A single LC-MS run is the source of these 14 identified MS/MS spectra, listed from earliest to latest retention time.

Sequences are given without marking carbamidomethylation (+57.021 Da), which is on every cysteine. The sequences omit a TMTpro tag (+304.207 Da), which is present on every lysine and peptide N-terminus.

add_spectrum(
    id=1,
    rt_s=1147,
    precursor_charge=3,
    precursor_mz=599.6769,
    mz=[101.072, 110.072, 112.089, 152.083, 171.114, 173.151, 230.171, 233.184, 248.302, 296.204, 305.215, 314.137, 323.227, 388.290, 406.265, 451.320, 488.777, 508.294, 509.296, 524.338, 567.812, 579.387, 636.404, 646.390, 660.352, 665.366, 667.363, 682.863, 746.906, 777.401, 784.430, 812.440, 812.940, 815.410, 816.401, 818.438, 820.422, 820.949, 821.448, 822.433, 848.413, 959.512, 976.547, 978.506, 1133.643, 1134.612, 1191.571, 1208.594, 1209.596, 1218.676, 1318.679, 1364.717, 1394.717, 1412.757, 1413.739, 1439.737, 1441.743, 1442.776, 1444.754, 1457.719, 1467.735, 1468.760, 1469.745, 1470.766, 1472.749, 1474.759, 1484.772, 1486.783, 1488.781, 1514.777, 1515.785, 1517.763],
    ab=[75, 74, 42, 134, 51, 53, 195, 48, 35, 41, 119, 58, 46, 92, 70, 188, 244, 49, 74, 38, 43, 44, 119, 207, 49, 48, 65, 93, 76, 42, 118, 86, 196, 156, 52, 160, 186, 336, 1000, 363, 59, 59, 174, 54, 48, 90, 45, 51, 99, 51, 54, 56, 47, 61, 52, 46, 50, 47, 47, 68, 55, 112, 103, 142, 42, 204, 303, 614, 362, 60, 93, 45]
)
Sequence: TTRPTDGQGQK
Confidence in the match: 0.90
Calculated mass: 1796.0038 Da
Bonds covered: 6 of 10
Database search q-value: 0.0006
Order taken from the database: T2-R3, P4-D6, G7-Q8
Labelled peaks: 101.07 = imm Q; 112.09 = imm R-NH3; 305.22 = tag ion; 406.27 = b1; 451.32 = y1; 488.78 = b6²⁺; 567.81 = y8²⁺; 579.39 = y2; 636.40 = y3; 646.39 = b3-NH3; 959.51 = b6-NH3; 976.55 = b6; 1134.61 = y8

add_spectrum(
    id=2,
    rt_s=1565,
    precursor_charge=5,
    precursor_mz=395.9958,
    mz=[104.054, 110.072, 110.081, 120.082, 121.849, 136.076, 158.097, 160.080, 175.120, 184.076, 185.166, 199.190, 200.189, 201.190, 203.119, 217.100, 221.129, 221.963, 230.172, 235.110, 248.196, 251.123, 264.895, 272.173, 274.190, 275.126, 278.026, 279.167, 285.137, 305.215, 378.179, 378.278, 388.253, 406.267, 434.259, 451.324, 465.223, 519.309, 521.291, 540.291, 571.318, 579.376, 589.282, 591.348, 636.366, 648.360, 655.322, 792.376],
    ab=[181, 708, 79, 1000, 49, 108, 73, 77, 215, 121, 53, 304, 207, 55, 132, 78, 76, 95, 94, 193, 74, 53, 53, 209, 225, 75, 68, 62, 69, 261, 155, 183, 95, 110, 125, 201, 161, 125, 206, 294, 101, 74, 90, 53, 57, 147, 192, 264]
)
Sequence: TDFMTFHHDHEVR
Confidence in the match: 0.99
Calculated mass: 1974.9331 Da
Bonds covered: 9 of 12
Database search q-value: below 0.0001
Order taken from the database: F3-M4, T5-F6, H10-E11
Labelled peaks: 104.05 = imm M; 110.07 = imm H; 120.08 = imm F; 175.12 = y1; 274.19 = y2; 275.13 = internal HH; 285.14 = internal FH; 305.22 = tag ion; 406.27 = b1; 465.22 = y7²⁺; 521.29 = b2; 540.29 = y4; 589.28 = y9²⁺; 655.32 = y5; 792.38 = y6

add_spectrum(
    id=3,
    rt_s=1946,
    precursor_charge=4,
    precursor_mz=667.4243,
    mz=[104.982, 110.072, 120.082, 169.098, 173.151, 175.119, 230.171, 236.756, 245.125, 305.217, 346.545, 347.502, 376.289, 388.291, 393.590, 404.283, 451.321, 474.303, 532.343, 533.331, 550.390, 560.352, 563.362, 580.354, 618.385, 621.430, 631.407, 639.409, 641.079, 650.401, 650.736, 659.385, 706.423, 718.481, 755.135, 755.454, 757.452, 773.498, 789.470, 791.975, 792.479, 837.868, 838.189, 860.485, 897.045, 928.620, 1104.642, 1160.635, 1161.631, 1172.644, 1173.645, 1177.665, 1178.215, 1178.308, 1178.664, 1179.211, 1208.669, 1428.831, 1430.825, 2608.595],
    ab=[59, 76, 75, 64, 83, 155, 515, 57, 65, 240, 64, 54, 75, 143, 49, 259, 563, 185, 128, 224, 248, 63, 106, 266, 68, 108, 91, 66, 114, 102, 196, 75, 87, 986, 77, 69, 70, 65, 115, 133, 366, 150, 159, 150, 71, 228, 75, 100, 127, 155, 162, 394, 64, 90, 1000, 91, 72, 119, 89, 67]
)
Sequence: VEPEKKDPLPAVK
Confidence in the match: 0.99
Calculated mass: 2665.6525 Da
Bonds covered: 7 of 12
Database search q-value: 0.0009
Order taken from the database: P3-D7, P8-L9
Labelled peaks: 305.22 = tag ion; 376.29 = a1; 404.28 = b1; 451.32 = y1; 533.33 = b2; 550.39 = y2; 580.35 = b7³⁺; 621.43 = y3; 650.40 = b9³⁺; 650.74 = b9³⁺ 13C; 706.42 = b11³⁺; 718.48 = y4; 755.14 = y12³⁺; 928.62 = y6

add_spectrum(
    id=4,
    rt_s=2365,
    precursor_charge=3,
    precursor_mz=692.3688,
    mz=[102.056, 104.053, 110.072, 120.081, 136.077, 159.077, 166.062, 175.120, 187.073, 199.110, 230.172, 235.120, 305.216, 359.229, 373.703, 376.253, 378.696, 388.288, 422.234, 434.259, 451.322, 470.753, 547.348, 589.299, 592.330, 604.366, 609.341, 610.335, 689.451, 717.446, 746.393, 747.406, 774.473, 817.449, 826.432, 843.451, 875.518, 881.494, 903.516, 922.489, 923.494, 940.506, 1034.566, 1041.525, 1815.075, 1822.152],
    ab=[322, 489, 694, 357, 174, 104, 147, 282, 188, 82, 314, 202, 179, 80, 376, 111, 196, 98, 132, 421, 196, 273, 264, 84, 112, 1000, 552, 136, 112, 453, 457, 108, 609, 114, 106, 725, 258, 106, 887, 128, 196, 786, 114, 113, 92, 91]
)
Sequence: ELGLGEMTPPHGTLYR
Confidence in the match: 0.99
Calculated mass: 2074.0842 Da
Bonds covered: 12 of 15
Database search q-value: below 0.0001
Order taken from the database: G12-Y15
Labelled peaks: 102.06 = imm E; 104.05 = imm M; 110.07 = imm H; 136.08 = imm Y; 159.08 = internal GT; 175.12 = y1; 187.07 = internal GE; 199.11 = internal TP; 235.12 = internal PH; 305.22 = tag ion; 373.70 = y6²⁺; 422.23 = y7²⁺; 434.26 = b1; 470.75 = y8²⁺; 547.35 = b2; 604.37 = b3; 609.34 = y5; 689.45 = a4; 717.45 = b4; 746.39 = y6; 774.47 = b5; 826.43 = y7-NH3; 843.45 = y7; 875.52 = a6; 903.52 = b6; 922.49 = y8-H2O; 923.49 = y8-NH3; 940.51 = y8; 1034.57 = b7

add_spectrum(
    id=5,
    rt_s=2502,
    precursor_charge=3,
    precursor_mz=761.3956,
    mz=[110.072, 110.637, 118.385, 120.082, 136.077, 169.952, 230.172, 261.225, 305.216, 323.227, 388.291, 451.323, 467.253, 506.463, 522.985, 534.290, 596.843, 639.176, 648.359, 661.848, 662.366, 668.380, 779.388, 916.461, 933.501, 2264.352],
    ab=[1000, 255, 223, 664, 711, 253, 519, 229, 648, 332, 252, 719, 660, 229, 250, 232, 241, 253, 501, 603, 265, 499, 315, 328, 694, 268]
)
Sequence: ERVEDLFEYEGCK
Confidence in the match: 0.90
Calculated mass: 2281.1546 Da
Bonds covered: 4 of 12
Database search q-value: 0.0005
Order taken from the database: E1-D5, L6-E8, Y9-E10, G11-C12
Labelled peaks: 120.08 = imm F; 136.08 = imm Y; 305.22 = tag ion; 451.32 = y1; 467.25 = b5²⁺; 661.85 = b8²⁺; 668.38 = y3; 916.46 = b5-NH3; 933.50 = b5

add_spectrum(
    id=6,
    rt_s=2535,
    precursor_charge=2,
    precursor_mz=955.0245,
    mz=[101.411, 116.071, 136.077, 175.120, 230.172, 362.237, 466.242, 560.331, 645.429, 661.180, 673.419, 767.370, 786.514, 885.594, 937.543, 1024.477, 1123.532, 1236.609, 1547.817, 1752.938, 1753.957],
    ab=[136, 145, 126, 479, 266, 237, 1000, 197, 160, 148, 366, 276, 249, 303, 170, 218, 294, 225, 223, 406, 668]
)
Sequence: GPTLLVQESVDYQR
Confidence in the match: 0.99
Calculated mass: 1908.0277 Da
Bonds covered: 8 of 13
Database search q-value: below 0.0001
Order taken from the database: P2-T3, Q7-E8, S9-D11, Y12-Q13
Labelled peaks: 136.08 = imm Y; 175.12 = y1; 362.24 = b1; 466.24 = y3; 560.33 = b3; 645.43 = a4; 673.42 = b4; 767.37 = y6; 786.51 = b5; 1024.48 = y8; 1123.53 = y9; 1236.61 = y10; 1547.82 = y13

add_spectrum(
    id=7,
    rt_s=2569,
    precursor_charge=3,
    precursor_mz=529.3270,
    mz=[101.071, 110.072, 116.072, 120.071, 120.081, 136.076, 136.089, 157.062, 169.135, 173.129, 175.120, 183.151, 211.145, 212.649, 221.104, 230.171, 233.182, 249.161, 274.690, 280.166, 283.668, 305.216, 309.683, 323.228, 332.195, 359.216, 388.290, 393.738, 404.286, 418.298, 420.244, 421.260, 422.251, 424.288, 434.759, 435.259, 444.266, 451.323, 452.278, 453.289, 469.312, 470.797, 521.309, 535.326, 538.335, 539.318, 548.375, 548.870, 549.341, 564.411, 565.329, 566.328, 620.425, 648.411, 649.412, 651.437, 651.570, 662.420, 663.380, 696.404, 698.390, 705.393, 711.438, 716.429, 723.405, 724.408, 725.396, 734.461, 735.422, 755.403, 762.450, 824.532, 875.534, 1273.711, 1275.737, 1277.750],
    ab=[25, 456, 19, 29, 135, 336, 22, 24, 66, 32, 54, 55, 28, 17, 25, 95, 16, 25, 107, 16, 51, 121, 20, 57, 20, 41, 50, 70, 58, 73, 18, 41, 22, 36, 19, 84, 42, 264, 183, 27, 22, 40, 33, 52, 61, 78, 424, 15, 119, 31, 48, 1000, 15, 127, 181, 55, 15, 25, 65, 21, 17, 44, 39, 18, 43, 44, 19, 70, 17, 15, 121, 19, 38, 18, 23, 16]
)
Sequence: FNPVLYPK
Confidence in the match: 0.99
Calculated mass: 1584.9525 Da
Bonds covered: 6 of 7
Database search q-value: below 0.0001
Order taken from the database: F1-N2
Labelled peaks: 120.08 = imm F; 136.08 = imm Y; 274.69 = y2²⁺; 305.22 = tag ion; 424.29 = a1; 451.32 = y1; 538.34 = a2; 548.38 = y2; 566.33 = b2; 663.38 = b3; 711.44 = y3; 762.45 = b4; 875.53 = b5

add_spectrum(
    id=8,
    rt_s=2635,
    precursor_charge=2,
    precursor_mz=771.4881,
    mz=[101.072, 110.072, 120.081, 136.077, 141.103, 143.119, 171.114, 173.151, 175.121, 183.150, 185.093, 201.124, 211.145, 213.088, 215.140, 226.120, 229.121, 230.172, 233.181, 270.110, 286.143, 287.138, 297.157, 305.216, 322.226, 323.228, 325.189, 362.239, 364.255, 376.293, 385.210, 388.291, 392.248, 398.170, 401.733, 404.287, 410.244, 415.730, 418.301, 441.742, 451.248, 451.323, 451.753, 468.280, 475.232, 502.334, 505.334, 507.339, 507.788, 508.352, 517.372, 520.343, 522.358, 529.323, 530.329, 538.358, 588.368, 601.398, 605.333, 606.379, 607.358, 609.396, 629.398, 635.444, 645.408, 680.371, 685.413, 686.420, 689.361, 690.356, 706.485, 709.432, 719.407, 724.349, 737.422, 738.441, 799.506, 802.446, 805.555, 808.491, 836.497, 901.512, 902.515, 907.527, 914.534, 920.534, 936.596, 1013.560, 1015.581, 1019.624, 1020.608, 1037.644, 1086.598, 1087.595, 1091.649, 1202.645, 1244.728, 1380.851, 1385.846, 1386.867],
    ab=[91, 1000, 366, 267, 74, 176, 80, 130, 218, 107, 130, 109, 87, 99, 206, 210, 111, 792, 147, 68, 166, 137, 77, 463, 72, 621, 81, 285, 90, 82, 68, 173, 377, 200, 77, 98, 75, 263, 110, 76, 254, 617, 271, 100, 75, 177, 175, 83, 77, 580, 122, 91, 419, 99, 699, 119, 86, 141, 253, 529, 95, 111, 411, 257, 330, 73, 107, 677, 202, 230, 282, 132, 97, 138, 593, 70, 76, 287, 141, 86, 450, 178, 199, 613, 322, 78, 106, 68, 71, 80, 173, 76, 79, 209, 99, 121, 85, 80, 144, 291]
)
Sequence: SLTMVALAK
Confidence in the match: 0.99
Calculated mass: 1540.9508 Da
Bonds covered: 8 of 8
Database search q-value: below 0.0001
Order taken from the database: none
Labelled peaks: 305.22 = tag ion; 364.26 = a1; 392.25 = b1; 451.32 = y1; 505.33 = b2; 522.36 = y2; 588.37 = b3-H2O; 606.38 = b3; 635.44 = y3; 706.49 = y4; 709.43 = a4; 719.41 = b4-H2O; 737.42 = b4; 805.56 = y5; 808.49 = a5; 836.50 = b5; 907.53 = b6; 936.60 = y6; 1019.62 = y7-H2O; 1020.61 = b7; 1037.64 = y7; 1091.65 = b8

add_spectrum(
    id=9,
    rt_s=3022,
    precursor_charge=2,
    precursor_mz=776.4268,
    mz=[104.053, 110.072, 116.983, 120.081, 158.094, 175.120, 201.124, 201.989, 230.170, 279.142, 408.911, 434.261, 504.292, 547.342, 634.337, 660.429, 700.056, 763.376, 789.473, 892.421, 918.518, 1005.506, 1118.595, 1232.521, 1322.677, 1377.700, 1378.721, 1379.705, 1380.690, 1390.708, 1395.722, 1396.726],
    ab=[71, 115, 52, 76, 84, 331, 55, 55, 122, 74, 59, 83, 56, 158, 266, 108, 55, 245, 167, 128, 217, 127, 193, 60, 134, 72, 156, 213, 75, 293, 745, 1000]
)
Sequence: ELLEEMQSLR
Confidence in the match: 0.99
Calculated mass: 1550.8299 Da
Bonds covered: 6 of 9
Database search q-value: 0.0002
Order taken from the database: M6-L9
Labelled peaks: 104.05 = imm M; 158.09 = y1-NH3; 175.12 = y1; 434.26 = b1; 547.34 = b2; 634.34 = y5; 660.43 = b3; 763.38 = y6; 789.47 = b4; 892.42 = y7; 918.52 = b5; 1005.51 = y8; 1118.60 = y9

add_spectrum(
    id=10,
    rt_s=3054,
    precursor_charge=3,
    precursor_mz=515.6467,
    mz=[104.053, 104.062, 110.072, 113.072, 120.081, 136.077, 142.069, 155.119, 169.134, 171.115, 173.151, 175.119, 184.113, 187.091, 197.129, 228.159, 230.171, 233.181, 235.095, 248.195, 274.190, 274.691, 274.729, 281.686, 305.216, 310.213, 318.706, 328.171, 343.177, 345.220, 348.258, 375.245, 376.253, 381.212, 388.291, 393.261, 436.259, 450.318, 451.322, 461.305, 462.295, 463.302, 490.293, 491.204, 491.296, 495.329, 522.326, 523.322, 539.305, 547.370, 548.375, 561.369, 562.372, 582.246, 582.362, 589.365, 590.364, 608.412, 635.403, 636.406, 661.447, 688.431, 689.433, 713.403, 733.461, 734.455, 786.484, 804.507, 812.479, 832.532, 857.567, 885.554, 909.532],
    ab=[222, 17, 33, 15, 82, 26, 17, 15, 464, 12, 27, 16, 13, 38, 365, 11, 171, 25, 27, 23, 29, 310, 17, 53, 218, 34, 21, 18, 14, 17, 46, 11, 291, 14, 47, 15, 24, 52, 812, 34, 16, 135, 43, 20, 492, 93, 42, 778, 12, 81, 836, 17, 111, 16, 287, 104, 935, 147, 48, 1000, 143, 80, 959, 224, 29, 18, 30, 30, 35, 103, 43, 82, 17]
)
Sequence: AFLPVMMK
Confidence in the match: 0.99
Calculated mass: 1543.9116 Da
Bonds covered: 7 of 7
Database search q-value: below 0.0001
Order taken from the database: none
Labelled peaks: 104.05 = imm M; 120.08 = imm F; 305.22 = tag ion; 310.21 = internal LPV; 328.17 = internal PVM; 348.26 = a1; 376.25 = b1; 451.32 = y1; 495.33 = a2; 523.32 = b2; 582.36 = y2; 608.41 = a3; 636.41 = b3; 713.40 = y3; 733.46 = b4; 812.48 = y4; 832.53 = b5; 909.53 = y5

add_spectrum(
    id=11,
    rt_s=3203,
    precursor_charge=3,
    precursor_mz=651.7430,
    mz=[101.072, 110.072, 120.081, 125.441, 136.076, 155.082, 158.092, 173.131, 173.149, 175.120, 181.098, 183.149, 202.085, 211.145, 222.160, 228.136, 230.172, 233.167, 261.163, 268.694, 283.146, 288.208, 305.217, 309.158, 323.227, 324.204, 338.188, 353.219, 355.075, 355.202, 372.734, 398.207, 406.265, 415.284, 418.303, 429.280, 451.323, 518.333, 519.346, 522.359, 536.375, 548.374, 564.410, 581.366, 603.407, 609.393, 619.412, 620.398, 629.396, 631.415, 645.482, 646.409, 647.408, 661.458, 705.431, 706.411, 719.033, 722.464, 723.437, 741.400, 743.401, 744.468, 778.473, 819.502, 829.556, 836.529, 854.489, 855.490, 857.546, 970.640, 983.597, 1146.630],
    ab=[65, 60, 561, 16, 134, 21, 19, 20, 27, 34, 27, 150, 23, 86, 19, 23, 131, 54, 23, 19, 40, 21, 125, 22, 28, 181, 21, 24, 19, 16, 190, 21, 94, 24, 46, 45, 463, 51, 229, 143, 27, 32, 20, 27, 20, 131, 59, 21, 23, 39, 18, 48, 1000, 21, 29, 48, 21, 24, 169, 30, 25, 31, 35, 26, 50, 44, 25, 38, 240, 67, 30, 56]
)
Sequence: TLQPLLFINSAK
Confidence in the match: 0.99
Calculated mass: 1952.1956 Da
Bonds covered: 11 of 11
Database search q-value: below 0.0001
Order taken from the database: none
Labelled peaks: 101.07 = imm Q; 120.08 = imm F; 183.15 = internal PL-CO; 202.09 = internal NS; 211.15 = internal PL; 228.14 = internal IN; 233.17 = internal LF-CO; 261.16 = internal LF; 305.22 = tag ion; 353.22 = y4-H2O²⁺; 406.27 = b1; 451.32 = y1; 519.35 = b2; 522.36 = y2; 609.39 = y3; 619.41 = a3; 629.40 = b3-H2O; 647.41 = b3; 705.43 = y4-H2O; 706.41 = y4-NH3; 723.44 = y4; 744.47 = b4; 819.50 = y5-NH3; 829.56 = a5; 836.53 = y5; 857.55 = b5; 970.64 = b6; 983.60 = y6

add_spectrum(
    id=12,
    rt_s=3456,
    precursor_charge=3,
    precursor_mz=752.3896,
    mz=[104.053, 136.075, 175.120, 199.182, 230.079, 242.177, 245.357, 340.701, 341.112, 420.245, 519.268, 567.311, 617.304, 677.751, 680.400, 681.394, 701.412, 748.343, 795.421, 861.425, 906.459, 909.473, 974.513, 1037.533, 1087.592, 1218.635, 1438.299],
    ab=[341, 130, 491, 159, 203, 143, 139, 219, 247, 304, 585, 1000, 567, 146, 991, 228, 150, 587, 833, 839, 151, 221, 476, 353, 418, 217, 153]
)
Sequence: DFIDNQMLLLMAQQDR
Confidence in the match: 0.99
Calculated mass: 2254.1411 Da
Bonds covered: 12 of 15
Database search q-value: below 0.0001
Order taken from the database: A12-D15
Labelled peaks: 104.05 = imm M; 175.12 = y1; 230.08 = internal DN; 420.25 = b1; 567.31 = b2; 617.30 = y5; 680.40 = b3; 748.34 = y6; 795.42 = b4; 861.43 = y7; 909.47 = b5; 974.51 = y8; 1037.53 = b6; 1087.59 = y9; 1218.64 = y10

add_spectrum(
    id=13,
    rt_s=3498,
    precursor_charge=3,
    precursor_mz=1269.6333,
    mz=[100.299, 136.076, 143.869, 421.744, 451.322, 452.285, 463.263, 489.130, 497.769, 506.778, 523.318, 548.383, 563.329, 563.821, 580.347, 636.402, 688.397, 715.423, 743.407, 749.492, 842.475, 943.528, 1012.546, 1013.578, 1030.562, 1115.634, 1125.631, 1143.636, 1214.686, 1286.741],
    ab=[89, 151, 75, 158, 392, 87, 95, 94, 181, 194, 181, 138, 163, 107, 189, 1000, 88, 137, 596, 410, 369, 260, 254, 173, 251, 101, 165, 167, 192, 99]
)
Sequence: FAGYVTSIAATELEDDDDDYSSSTSLLGQK
Confidence in the match: 0.90
Calculated mass: 3805.8555 Da
Bonds covered: 12 of 29
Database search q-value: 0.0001
Order taken from the database: A10-L26, G28-Q29
Labelled peaks: 136.08 = imm Y; 451.32 = y1; 452.29 = b1; 523.32 = b2; 580.35 = b3; 636.40 = y3; 743.41 = b4; 749.49 = y4; 842.48 = b5; 943.53 = b6; 1012.55 = b7-H2O; 1030.56 = b7; 1125.63 = b8-H2O; 1143.64 = b8; 1214.69 = b9

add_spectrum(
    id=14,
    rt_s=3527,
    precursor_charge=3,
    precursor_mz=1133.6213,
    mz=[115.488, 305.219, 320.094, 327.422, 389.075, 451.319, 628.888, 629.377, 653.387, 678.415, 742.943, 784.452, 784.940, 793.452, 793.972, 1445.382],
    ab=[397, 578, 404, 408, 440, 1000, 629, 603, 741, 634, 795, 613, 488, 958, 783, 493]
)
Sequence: VKEYQVETIVDTLCTNMLSDK
Confidence in the match: 0.90
Calculated mass: 3397.8295 Da
Bonds covered: 6 of 20
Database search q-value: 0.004
Order taken from the database: V1-Q5, I9-L18, S19-D20
Labelled peaks: 305.22 = tag ion; 451.32 = y1; 628.89 = b5²⁺; 653.39 = y3; 678.42 = b6²⁺; 742.94 = b7²⁺; 784.45 = b8-H2O²⁺; 784.94 = b8-NH3²⁺; 793.45 = b8²⁺

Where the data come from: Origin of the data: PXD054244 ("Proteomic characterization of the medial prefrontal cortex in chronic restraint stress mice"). Species: Mus musculus. Sample conditions: material: medial prefrontal cortex. Digestion: trypsin. Spectra were acquired on Orbitrap Fusion Lumos.